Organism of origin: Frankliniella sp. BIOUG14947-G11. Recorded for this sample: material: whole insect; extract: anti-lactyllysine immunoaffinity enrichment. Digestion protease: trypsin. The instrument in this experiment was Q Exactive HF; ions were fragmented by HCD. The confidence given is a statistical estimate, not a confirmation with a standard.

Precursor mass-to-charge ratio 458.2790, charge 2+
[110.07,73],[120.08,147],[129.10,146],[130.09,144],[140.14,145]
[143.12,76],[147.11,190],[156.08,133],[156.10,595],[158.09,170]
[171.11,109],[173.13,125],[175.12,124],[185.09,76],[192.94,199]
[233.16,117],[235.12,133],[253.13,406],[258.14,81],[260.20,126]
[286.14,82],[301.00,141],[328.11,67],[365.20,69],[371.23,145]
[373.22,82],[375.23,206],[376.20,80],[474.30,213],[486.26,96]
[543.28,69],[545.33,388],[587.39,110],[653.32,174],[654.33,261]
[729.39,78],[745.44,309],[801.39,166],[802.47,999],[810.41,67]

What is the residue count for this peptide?
8 residues.

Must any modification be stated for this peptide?
Yes. Modification(s): lactylation on K3.

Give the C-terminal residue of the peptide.
K = lysine.

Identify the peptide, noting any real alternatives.
LGK[Lactyl]GEVIK
How sure: 0.90

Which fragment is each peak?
{"y1 +K": 147.11, "y2 +I": 260.20, "y5 +GEV": 545.33, "y6 +K[Lactyl]": 745.44, "y6++": 373.22, "y7 +G": 802.47, "b2 +LG": 171.11, "b3 +K[Lactyl]": 371.23, "y1-H2O": 129.10, "y1-NH3": 130.09, "a2": 143.12, "internal GEV": 286.14, "internal K[Lactyl]GEV": 486.26}

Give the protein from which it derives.
peptidylprolyl isomerase (LOC113218036, A0A6J1TKD1, Frankliniella occidentalis), residues 51 to 58.

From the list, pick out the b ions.
b2 and b3.

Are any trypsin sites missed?
None were missed.